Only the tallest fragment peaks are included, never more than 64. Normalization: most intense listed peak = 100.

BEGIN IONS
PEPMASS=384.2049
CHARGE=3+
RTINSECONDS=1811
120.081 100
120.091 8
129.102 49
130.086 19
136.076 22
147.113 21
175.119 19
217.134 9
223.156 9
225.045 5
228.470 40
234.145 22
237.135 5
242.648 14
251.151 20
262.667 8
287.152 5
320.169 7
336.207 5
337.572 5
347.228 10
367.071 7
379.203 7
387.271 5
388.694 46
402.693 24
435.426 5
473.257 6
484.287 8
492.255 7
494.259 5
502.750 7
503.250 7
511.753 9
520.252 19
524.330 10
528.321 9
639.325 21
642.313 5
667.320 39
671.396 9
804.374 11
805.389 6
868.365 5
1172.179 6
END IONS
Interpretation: FRESFHLSK [99%]
PTMs: none
Formula: C53H79N15O14
Calculated mass: 1149.5931 Da
Share of listed intensity explained: 60%
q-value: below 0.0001
Source protein: Zinc finger protein 865 (ZNF865, P0CJ78)
Protein positions: 587-595
What each peak is:
  120.08 Imm-F
  129.10 y1-H2O+
  667.32 b5+
  402.69 b6++
  234.15 y2+
  639.33 a5+
  147.11 y1+
  251.15 int. HL
  520.25 b4+
  130.09 y1-NH3+
  242.65 y4++
  804.37 b6+
  347.23 y3+
  223.16 int. HL-CO
  484.29 y4+
  503.25 b8++ 13C
  492.26 a4+
  502.75 b8++
  287.15 b2-NH3+

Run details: The sample is from Homo sapiens. Sample conditions: strain: HEK-293T; material: nuclear extract; extract: mNeonGreen-Trap immunoprecipitation. Digest: trypsin. Instrument: Orbitrap Exploris 480, HCD.